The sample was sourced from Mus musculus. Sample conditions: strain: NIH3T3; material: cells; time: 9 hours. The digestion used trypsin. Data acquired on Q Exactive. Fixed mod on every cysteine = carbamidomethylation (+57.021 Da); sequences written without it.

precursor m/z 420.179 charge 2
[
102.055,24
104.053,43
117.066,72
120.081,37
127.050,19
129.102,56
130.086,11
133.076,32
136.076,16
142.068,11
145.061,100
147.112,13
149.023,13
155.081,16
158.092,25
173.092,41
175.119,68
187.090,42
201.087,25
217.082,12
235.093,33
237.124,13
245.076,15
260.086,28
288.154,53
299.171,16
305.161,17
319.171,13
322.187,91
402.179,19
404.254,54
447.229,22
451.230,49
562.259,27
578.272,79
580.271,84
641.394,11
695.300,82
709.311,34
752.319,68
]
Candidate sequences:
- SGDEEFR	high
Explained intensity: 55% | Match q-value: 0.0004 | Protein: A-kinase anchor protein 8 (Akap8, Q9DBR0) | Neutral mass: 838.343 Da | Order not fixed by the main ion series: none
Annotation:
102.055  Imm-E
117.066  a2
120.081  Imm-F
127.050  b2-H2O
145.061  b2
158.092  y1-NH3
175.119  y1
217.082  int DE-CO
245.076  int DE
260.086  b3
305.161  y2-NH3
322.187  y2
451.230  y3
562.259  y4-H2O
580.271  y4
695.300  y5
752.319  y6